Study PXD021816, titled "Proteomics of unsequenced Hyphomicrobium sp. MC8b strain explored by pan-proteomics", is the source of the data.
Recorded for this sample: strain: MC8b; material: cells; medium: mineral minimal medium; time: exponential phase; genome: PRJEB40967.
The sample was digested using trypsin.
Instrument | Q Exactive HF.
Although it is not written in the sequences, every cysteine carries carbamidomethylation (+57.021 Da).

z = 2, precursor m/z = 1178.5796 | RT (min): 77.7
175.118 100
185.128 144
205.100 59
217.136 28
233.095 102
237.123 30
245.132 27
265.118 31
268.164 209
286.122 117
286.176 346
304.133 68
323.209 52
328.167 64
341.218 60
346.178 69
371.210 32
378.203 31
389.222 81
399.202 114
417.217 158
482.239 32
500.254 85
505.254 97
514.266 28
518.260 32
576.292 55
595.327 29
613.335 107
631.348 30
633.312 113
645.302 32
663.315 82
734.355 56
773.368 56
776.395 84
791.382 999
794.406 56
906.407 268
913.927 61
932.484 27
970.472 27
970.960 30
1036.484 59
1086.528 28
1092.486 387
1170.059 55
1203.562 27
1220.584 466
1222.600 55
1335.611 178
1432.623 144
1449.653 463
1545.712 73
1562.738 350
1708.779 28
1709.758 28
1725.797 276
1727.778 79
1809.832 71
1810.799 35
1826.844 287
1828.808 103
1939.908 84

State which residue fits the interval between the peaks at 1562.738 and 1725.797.
The spacing comes out at 163.059. That corresponds to tyrosine (Y), residue mass 163.063.

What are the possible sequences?
IATMLTYLNDKWDGTGAGCLR
Chance of being right: 99%

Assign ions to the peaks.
{"175.12": "y1", "185.13": "b2", "205.10": "int(TM-CO)", "217.14": "int(ML-CO)", "233.10": "int(TM)", "237.12": "int(TY-CO)", "245.13": "int(ML)", "265.12": "int(TY)", "268.16": "b3-H2O", "286.12": "int(ATM-H2O)", "286.18": "b3", "304.13": "int(ATM)", "328.17": "int(TML-H2O)", "346.18": "int(TML)", "378.20": "int(LTY)", "389.22": "a4", "399.20": "b4-H2O", "417.22": "b4", "505.25": "y4", "576.29": "y5", "613.34": "b6-H2O", "631.35": "b6", "633.31": "y6", "734.36": "y7", "773.37": "y8-H2O", "776.40": "b7-H2O", "791.38": "y8", "794.41": "b7", "906.41": "y9", "913.93": "y16 2+", "970.47": "y17 2+", "1092.49": "y10", "1170.06": "precursor-NH3 2+", "1203.56": "y11-NH3", "1220.58": "y11", "1335.61": "y12", "1432.62": "y13-NH3", "1449.65": "y13", "1545.71": "y14-NH3", "1562.74": "y14", "1708.78": "y15-NH3", "1725.80": "y15", "1809.83": "y16-NH3", "1826.84": "y16"}